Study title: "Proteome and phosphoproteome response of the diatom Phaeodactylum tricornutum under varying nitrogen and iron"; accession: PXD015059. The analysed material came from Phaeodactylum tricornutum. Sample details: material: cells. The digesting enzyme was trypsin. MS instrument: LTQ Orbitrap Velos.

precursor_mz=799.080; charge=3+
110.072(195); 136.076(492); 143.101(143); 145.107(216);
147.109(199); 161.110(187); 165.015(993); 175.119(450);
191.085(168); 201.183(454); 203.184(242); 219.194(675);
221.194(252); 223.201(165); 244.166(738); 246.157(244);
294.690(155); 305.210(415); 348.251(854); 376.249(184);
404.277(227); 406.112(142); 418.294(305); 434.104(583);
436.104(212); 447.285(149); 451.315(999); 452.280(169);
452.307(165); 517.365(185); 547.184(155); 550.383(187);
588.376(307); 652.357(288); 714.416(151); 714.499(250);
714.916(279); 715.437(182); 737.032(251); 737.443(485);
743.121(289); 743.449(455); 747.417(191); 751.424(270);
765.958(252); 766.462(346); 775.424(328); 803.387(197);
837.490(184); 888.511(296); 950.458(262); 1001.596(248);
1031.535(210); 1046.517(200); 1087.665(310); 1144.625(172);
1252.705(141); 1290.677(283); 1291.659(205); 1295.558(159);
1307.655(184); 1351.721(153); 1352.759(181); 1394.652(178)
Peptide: [+304.2054]-DLQNLLVDETFAEEIN[+0.9840]AR
Certainty: weak, 60%
Alternative assignments: none
Measured neutral mass: 2394.218 Da
Assigned peaks:
* 175.119 = y1
* 246.157 = y2
* 803.387 = y7
* 950.458 = y8
* 1295.558 = y11
* 1394.652 = y12
* 775.424 = b4
* 888.511 = b5
* 1001.596 = b6
* 305.210 = tag ion